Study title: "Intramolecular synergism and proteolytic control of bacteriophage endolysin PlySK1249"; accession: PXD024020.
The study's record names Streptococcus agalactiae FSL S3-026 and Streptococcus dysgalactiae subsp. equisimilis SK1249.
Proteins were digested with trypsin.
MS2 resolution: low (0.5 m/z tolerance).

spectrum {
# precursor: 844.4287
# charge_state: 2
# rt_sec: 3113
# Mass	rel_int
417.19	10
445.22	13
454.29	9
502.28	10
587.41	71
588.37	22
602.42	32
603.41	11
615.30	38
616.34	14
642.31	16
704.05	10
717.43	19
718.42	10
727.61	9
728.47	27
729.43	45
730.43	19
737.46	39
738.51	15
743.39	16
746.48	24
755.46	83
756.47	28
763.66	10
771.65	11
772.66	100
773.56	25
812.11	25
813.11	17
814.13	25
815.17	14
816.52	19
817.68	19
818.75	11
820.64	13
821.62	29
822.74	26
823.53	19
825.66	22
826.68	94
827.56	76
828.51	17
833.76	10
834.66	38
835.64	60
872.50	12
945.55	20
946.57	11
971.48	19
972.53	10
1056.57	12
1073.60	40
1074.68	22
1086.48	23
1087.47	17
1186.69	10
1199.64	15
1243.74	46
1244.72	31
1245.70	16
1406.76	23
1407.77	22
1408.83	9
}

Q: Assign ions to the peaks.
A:
a4	417.19
b4	445.22
b5	502.28
y5	602.42
y5 isotope	603.41
b6	615.30
b6 isotope	616.34
y12++	704.05
y6	717.43
y6 isotope	718.42
b7	743.39
y13++	772.66
y7	816.52
p-H2O++	835.64
b8	872.50
y8	945.55
y8 isotope	946.57
b9	971.48
b9 isotope	972.53
y9-NH3	1056.57
y9	1073.60
y9 isotope	1074.68
b10	1086.48
b10 isotope	1087.47
y10	1186.69
b11	1199.64
y11	1243.74
y11 isotope	1244.72
y12	1406.76
y12 isotope	1407.77

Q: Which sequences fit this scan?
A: GSHYGIQEVDIQTLK
Assignment confidence: highly likely, 90%